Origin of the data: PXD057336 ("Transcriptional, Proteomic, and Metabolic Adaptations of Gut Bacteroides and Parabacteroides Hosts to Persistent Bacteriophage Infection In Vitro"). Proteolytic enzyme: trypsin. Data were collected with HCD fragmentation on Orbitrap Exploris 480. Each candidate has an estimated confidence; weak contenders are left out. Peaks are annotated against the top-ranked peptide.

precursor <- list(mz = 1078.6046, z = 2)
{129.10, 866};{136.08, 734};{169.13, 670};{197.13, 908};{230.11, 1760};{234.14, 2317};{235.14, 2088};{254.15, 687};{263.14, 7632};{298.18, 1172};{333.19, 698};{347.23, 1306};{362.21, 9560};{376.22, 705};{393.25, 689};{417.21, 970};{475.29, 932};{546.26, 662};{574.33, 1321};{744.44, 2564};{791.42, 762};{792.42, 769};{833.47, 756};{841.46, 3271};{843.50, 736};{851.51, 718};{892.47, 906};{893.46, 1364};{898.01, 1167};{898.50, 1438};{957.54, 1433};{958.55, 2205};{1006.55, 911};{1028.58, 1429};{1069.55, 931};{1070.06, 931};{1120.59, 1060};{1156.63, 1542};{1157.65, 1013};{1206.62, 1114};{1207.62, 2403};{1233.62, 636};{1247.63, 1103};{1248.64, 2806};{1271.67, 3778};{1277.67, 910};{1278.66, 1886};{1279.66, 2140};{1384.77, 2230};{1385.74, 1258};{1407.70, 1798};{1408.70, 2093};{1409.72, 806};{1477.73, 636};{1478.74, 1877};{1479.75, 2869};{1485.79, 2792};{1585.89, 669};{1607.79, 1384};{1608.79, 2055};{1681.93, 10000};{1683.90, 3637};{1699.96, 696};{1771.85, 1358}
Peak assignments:
y3 +SAR	333.19
y5 +LQ	574.33
y7 +GI	744.44
y8 +V	843.50
y9 +N	957.54
y10 +A	1028.58
y11 +Q	1156.63
y12 +D	1271.67
y13 +I	1384.77
y14 +T	1485.79
y16 +PV	1681.93
y16++	841.46
y17++ +L	898.01
b2 +VY	263.14
b3 +V	362.21
b4 +L	475.29
a2	235.14
int PV-CO	169.13
int PV	197.13
int PVT	298.18
int YVL	376.22
immonium Y	136.08
Best match: VYVLPVTIDQANVGILQSAR
Estimated probability: 99%
Chemical formula: C97H162N26O29; Calculated mass: 2155.2001 Da; Bonds covered: 13 of 19; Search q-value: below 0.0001; Residues the ladder does not order: V1-Y2, P5-V6, G14-I15, L16-Q17, S18-R20
Likely co-fragmented peptide: IGLTYEAEASNLTSDEIISK, 2+, precursor 1077.54. Ions: y2 234.14, y3 347.23, y7 791.42, y11 1206.62, y14 1477.73